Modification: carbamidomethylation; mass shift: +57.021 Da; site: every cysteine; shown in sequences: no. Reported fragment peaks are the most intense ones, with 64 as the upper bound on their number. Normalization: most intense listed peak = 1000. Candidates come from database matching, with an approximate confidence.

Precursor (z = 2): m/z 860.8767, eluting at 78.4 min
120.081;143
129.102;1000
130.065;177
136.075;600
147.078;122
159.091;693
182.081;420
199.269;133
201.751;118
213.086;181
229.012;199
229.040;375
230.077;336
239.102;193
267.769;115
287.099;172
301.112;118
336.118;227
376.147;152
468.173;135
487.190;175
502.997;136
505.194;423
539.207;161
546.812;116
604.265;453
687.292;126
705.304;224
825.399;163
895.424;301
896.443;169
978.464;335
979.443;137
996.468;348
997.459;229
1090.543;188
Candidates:
#1 KYPDYEVTWANDGY [90%]
PTMs: none; Elemental formula: C80H105N17O26; Calculated mass: 1719.7417 Da; Intensity explained: 57%; Taxon: Homo sapiens
Explained peaks:
136.075  Imm-Y
159.091  Imm-W
182.081  y1
239.102  y2
287.099  int(NDG)
301.112  int(AND)
336.118  y3-H2O
376.147  int(YPD)
468.173  y4
487.190  int(WAND)
505.194  int(PDYE)
539.207  y5
604.265  int(PDYEV)
705.304  int(PDYEVT)
895.424  b7
978.464  b8-H2O
979.443  b8-NH3
996.468  b8

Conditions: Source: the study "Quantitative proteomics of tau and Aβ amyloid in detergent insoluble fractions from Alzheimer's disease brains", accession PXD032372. The sample derives from Homo sapiens. Sample details: material: frontal cortex; clinical group: Alzheimer's disease. Protein digestion was performed with Lys-N. Setup: Orbitrap Eclipse, HCD.